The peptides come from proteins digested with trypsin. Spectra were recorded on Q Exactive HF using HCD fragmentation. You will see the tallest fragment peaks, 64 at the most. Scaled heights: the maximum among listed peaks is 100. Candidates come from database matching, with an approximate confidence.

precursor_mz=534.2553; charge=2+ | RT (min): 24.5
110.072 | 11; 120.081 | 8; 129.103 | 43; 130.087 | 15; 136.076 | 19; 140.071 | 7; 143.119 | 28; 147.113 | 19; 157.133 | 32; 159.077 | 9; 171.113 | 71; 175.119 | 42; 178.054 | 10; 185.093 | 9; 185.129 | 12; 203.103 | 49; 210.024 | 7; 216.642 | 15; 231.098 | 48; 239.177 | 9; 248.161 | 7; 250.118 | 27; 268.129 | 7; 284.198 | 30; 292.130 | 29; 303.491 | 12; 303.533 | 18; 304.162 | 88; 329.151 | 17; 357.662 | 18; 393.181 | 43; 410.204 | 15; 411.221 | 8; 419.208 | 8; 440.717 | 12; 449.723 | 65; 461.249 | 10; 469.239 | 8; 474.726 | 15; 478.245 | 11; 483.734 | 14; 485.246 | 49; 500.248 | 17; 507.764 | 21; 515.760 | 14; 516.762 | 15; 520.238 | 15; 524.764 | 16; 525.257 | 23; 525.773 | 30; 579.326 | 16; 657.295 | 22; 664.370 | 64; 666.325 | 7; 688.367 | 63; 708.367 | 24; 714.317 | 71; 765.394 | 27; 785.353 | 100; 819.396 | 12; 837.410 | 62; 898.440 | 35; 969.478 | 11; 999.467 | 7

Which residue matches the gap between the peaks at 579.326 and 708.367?
They sit 129.041 apart, and that matches glutamate (E) (residue mass 129.043).

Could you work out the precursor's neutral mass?
Applying (m/z − 1.00728) × 2 yields 1066.496 Da.

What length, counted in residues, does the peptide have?
The peptide is 8 residues long.

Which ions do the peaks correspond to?
175.119 = y1, 579.326 = y4, 708.367 = y5, 837.410 = y6, 419.208 = y6(2+), 483.734 = y7(2+), 231.098 = b2, 819.396 = y6-H2O, 410.204 = y6-H2O(2+), 474.726 = y7-H2O(2+), 203.103 = a2, 120.081 = immonium F

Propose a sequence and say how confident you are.
TEEEEFKR
ID confidence: 0.98

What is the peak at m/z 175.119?
The ion y1 gives the peak at m/z 175.119; it corresponds to the last residue (R), charge 1+.

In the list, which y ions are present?
y1, y4, y5, y6 and y7.

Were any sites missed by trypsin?
No cut occurred after K7, so the count is 1.